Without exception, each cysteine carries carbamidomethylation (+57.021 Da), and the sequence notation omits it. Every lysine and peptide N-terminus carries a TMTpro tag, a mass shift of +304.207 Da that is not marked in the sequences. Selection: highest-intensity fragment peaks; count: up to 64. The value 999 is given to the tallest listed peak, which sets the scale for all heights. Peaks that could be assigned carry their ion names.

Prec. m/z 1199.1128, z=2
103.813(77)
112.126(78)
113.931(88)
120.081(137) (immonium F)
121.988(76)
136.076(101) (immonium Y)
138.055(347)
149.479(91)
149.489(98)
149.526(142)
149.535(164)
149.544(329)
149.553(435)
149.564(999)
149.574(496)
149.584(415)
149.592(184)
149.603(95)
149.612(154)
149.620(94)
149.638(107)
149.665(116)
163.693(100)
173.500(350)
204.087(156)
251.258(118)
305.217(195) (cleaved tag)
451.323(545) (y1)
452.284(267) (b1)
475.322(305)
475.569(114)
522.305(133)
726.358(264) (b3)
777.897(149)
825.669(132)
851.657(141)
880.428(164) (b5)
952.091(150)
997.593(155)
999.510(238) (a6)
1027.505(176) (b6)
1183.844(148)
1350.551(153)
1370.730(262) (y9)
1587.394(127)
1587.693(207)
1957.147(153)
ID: FCNPGFPIGCYITDK - fairly confident
Formula: C97[13C]14H167N21[15N]4O29S2 | Precursor mass error: -1.8 ppm | Cleavages seen: 5 of 14 | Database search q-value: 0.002 | Protein: Transmembrane 9 superfamily member 2 (Tm9sf2, P58021) | Position in protein: 172-186 | Taxon: Mus musculus

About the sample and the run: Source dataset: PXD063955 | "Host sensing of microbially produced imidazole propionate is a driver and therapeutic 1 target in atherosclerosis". Species sampled: Mus musculus. The proteins underwent trypsin digestion. Spectra were recorded on Orbitrap Fusion using HCD fragmentation.